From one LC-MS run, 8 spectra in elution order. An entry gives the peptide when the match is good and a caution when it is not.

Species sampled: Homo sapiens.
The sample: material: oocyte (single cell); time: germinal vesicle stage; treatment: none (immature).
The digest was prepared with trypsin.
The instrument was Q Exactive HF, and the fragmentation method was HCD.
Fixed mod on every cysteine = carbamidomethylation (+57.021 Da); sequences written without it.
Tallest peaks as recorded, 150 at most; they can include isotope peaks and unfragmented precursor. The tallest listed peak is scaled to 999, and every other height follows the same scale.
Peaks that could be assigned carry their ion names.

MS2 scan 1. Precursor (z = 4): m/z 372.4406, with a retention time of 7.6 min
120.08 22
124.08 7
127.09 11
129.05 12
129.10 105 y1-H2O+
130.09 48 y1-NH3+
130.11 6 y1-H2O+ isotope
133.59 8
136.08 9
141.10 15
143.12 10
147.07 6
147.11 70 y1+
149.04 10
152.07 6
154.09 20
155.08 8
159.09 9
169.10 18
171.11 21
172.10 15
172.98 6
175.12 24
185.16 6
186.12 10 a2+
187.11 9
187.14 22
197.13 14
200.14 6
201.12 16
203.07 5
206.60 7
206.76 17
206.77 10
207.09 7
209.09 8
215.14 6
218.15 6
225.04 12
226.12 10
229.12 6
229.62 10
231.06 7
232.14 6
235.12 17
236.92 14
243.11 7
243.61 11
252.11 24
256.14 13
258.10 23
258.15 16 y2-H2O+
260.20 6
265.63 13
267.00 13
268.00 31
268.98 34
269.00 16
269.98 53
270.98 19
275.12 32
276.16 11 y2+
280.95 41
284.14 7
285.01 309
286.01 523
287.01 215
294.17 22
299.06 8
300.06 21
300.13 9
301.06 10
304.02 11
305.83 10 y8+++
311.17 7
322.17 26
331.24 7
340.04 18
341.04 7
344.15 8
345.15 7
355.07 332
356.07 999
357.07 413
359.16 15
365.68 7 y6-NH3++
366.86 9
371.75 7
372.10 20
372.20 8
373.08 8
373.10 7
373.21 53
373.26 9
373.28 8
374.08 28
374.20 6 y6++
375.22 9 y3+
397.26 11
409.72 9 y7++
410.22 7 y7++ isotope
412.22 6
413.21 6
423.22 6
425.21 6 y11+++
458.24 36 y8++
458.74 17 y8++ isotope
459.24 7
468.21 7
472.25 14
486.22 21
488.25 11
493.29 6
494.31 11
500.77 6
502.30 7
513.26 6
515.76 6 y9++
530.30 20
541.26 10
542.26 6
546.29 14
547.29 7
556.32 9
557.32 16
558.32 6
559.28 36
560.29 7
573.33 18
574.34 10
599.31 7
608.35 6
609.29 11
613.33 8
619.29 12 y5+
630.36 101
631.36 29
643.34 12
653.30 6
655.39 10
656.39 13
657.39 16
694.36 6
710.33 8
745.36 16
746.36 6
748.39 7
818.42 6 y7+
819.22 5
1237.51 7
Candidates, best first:
1) NVDKDPAKEDVEK	probable

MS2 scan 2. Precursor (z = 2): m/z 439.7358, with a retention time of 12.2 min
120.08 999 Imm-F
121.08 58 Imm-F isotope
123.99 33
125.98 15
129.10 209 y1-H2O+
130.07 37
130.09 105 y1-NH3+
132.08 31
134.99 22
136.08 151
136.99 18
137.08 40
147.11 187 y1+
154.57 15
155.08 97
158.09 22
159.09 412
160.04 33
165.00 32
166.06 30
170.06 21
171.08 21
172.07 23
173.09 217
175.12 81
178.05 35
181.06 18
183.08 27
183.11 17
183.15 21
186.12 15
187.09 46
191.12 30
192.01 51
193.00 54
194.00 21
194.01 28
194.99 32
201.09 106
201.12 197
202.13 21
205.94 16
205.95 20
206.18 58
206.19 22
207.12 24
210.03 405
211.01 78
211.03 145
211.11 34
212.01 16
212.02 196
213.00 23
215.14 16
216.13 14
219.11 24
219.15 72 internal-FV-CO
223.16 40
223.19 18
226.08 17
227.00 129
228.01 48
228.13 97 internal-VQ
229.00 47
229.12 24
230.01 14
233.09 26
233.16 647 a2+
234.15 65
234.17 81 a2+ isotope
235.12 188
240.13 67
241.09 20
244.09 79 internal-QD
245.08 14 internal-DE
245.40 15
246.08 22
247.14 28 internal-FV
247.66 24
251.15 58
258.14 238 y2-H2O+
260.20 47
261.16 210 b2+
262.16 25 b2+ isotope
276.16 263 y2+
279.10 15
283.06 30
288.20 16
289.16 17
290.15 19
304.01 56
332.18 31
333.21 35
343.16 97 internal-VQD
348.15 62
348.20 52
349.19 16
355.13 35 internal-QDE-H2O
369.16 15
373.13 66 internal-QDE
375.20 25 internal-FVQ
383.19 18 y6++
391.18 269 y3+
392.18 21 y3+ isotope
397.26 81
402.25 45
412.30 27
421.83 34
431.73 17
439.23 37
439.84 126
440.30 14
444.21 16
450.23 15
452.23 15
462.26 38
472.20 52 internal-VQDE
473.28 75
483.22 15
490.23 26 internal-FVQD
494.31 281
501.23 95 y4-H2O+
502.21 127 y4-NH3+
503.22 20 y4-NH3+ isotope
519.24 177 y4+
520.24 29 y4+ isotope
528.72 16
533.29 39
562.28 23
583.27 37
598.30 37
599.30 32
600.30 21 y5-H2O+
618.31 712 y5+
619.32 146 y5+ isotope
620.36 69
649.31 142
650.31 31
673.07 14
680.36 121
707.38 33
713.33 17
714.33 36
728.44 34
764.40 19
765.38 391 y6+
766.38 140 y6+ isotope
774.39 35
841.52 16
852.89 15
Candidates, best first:
1) LFVQDEK	secure

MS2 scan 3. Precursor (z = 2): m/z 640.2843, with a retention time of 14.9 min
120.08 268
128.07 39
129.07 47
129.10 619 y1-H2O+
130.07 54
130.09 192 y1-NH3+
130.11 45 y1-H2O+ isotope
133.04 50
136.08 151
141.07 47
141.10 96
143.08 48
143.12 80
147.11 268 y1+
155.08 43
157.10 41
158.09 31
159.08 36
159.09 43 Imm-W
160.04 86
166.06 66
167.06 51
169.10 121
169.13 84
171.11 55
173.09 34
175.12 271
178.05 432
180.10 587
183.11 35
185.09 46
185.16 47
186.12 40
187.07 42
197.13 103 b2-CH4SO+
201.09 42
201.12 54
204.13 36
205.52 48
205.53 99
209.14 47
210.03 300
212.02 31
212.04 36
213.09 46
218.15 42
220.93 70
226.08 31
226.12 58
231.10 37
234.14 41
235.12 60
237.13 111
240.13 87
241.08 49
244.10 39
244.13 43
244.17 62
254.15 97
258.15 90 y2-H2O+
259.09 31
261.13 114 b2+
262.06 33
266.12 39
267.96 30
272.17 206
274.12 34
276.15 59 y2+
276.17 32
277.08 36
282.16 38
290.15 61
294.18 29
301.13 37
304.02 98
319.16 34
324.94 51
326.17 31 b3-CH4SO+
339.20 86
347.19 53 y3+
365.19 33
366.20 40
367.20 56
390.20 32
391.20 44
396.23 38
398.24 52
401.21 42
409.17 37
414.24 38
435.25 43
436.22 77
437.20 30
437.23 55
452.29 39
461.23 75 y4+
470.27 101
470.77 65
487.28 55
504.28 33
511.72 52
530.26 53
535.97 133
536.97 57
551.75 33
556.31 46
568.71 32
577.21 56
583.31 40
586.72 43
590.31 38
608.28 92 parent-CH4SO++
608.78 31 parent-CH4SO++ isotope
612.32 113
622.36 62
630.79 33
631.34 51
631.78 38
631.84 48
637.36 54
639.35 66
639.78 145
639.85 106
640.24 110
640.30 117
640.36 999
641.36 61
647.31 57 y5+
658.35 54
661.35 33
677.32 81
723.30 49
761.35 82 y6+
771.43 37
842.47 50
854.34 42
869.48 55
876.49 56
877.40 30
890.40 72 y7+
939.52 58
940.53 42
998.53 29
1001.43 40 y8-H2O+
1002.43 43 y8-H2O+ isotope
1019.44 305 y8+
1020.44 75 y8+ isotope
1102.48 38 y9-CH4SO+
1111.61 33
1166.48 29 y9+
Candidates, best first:
1) LM(ox)EENWNAEK	secure

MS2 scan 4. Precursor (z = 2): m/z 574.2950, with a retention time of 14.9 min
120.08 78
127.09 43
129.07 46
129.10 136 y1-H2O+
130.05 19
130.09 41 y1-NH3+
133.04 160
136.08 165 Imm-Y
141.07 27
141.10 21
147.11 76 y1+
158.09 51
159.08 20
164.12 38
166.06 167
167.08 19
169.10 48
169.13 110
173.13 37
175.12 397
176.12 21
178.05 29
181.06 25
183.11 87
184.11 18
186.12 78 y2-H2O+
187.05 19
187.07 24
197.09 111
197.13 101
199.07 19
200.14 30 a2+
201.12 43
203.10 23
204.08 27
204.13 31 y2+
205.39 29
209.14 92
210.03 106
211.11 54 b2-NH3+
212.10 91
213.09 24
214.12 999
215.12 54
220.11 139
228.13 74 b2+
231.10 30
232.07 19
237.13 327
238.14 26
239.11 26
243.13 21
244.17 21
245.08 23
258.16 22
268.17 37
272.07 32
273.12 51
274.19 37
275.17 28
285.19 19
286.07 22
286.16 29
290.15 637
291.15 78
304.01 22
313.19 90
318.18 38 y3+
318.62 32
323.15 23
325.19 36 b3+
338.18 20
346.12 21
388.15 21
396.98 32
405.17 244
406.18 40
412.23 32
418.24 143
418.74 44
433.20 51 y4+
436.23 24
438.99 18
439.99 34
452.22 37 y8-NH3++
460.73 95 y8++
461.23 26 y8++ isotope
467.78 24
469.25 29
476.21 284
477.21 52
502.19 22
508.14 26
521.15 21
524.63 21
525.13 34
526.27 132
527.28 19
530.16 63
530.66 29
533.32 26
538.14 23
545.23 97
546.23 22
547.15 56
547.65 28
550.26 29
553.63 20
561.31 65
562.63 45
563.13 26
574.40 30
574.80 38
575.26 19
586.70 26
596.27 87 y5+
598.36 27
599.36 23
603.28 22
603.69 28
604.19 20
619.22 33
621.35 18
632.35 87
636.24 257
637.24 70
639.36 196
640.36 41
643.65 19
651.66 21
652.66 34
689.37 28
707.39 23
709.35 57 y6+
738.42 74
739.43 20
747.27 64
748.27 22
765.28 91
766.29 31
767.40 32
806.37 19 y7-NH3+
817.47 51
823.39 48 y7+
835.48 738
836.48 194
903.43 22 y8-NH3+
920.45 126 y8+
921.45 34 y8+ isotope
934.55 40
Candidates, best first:
1) LNPNLYDNGK	probable

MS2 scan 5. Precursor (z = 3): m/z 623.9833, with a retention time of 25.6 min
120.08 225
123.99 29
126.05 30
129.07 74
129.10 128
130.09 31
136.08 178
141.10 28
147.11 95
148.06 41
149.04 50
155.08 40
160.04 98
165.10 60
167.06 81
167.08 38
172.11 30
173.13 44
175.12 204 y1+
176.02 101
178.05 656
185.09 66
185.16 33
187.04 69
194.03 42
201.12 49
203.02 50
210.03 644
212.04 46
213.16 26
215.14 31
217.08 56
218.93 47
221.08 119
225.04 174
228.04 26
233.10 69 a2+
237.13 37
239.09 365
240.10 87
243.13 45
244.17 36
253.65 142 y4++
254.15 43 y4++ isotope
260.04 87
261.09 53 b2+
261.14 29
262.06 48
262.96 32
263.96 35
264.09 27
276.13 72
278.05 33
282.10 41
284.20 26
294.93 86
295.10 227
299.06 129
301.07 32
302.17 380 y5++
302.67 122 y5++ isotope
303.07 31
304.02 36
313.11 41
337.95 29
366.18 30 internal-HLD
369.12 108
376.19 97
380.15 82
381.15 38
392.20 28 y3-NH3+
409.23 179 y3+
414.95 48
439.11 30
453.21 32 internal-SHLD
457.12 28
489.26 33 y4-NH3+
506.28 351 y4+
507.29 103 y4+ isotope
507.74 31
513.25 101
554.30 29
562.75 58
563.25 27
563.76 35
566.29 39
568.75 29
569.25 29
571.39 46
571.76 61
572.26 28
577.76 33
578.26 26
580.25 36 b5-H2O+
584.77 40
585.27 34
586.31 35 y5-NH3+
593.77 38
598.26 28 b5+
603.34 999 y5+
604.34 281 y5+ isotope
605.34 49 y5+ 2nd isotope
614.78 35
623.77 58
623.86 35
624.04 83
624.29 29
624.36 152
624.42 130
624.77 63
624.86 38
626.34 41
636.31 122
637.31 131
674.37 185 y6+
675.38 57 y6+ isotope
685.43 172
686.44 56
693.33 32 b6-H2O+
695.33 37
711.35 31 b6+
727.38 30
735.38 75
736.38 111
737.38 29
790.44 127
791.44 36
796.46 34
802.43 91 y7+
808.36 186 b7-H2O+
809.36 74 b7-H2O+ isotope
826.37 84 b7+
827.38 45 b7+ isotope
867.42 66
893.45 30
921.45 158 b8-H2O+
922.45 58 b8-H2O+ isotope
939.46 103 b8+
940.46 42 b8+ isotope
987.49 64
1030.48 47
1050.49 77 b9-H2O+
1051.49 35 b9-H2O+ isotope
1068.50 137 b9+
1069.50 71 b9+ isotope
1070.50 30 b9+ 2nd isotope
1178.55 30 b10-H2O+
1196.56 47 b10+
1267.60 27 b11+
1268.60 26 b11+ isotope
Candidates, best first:
1) EMLSHLDLEQAPPPHR	secure

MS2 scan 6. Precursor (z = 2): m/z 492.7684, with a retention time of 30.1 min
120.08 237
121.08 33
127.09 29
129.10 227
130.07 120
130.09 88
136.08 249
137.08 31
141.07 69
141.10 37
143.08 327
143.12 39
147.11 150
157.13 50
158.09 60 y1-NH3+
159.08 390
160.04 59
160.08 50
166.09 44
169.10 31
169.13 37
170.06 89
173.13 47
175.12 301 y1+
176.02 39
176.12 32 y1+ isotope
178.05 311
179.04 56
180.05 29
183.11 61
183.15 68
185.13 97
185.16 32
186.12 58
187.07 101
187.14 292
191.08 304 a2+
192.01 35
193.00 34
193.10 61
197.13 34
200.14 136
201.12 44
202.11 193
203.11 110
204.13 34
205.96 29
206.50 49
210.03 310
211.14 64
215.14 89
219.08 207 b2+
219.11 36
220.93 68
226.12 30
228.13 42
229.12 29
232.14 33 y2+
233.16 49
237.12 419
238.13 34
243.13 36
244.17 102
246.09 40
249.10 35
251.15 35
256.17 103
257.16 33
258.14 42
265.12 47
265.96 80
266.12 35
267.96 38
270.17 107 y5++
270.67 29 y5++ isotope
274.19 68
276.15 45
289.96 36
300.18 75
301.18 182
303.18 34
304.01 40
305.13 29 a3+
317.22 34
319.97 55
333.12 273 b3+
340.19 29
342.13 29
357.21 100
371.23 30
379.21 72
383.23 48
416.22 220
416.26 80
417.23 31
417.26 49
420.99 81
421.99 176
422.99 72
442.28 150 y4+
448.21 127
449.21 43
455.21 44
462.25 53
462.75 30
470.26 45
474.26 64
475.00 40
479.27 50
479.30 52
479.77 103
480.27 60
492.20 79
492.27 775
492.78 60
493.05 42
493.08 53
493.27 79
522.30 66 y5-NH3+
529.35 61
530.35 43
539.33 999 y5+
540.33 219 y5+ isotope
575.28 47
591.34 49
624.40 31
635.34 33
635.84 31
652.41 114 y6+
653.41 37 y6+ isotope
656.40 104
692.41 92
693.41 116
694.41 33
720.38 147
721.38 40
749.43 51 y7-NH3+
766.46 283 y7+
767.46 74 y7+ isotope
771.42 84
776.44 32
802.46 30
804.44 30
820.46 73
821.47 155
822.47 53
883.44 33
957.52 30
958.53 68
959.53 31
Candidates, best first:
1) SMNLPPLGR	secure

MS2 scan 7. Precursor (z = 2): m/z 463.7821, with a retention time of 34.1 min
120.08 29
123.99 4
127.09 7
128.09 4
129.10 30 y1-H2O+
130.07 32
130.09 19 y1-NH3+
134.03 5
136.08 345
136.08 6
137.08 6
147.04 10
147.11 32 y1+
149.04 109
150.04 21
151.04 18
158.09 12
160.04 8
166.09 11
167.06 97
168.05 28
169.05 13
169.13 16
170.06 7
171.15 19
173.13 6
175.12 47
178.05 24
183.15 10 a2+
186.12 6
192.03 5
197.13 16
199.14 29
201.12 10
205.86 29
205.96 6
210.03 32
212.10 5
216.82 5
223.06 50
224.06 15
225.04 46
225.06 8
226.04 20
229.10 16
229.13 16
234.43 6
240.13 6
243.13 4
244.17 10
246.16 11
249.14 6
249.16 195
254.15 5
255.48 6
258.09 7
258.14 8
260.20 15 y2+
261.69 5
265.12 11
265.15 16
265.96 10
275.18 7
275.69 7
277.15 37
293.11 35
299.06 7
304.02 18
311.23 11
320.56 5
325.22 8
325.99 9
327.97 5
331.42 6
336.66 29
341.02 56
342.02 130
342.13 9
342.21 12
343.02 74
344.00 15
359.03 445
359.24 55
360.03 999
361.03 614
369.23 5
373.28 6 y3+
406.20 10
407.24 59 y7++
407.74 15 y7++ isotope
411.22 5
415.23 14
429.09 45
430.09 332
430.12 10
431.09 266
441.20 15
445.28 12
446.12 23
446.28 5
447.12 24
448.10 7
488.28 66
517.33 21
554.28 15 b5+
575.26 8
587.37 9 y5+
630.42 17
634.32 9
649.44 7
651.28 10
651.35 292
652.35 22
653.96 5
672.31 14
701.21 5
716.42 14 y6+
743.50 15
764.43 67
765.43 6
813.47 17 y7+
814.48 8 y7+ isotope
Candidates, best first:
1) LPEDVLLK	probable
Looks chimeric with: YLYEIAR [z=2] - y1+ 175.12, y2+ 246.16, b2+ 277.15, y3+ 359.24, y4+ 488.28, y5+ 651.35, y6+ 764.43

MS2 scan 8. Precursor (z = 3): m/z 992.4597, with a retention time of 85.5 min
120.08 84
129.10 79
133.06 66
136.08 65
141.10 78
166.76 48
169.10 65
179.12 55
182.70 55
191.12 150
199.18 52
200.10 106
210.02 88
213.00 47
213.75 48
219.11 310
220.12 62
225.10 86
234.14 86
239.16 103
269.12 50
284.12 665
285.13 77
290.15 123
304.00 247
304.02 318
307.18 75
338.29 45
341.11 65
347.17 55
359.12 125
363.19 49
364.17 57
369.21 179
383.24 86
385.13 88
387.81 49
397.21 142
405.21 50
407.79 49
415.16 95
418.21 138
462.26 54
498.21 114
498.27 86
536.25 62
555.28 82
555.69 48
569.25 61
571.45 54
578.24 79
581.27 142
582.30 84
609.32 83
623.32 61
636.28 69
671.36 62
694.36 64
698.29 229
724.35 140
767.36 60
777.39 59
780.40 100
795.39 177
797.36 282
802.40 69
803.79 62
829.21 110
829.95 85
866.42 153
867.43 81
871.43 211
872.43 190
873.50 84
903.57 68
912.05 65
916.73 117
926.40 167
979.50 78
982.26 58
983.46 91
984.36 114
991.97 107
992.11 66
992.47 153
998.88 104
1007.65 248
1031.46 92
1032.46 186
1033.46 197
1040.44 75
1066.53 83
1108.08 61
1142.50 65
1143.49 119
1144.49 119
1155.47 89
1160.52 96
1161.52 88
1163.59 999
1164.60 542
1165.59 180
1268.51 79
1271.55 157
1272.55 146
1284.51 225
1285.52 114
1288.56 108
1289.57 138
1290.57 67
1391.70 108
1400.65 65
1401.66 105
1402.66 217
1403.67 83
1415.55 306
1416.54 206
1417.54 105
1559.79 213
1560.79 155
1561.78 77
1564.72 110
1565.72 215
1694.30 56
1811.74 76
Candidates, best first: no peptide assigned